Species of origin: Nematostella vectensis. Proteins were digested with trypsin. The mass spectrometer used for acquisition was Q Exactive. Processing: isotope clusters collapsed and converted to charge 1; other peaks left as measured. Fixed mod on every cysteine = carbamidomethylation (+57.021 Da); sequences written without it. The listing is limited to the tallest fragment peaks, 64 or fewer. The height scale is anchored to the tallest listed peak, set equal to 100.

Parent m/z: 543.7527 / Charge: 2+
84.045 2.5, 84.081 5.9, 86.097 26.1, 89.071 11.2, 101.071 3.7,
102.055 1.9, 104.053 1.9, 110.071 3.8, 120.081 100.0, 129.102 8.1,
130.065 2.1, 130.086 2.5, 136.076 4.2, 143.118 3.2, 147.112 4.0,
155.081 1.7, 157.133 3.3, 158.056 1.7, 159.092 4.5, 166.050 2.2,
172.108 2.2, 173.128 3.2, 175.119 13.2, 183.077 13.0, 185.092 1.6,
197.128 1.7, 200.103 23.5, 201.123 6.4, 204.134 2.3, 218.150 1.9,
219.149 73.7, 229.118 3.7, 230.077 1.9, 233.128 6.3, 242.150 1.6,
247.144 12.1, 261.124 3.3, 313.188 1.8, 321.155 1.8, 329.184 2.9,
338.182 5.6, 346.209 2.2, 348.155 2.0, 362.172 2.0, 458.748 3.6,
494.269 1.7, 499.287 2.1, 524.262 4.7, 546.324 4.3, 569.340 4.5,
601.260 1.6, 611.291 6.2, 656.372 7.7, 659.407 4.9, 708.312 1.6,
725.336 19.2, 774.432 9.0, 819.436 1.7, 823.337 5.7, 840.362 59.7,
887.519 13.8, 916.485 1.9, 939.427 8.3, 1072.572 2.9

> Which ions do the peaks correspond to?
120.081 → F immonium
136.076 → Y immonium
159.092 → W immonium
175.119 → y1
219.149 → a2
230.077 → int DN
247.144 → b2
321.155 → y2-NH3
338.182 → y2
362.172 → b3
524.262 → y3
611.291 → y4
708.312 → y5-NH3
725.336 → y5
823.337 → y6-NH3
840.362 → y6
939.427 → y7

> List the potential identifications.
  FVDNSWYR (0.99)

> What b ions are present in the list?
b2 and b3.

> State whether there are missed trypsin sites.
Missed sites: 0.

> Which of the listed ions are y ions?
y1, y2, y3, y4, y5, y6 and y7.

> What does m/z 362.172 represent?
That's b3 at m/z 362.172, in other words the first 3 residues (FVD), charge 1+.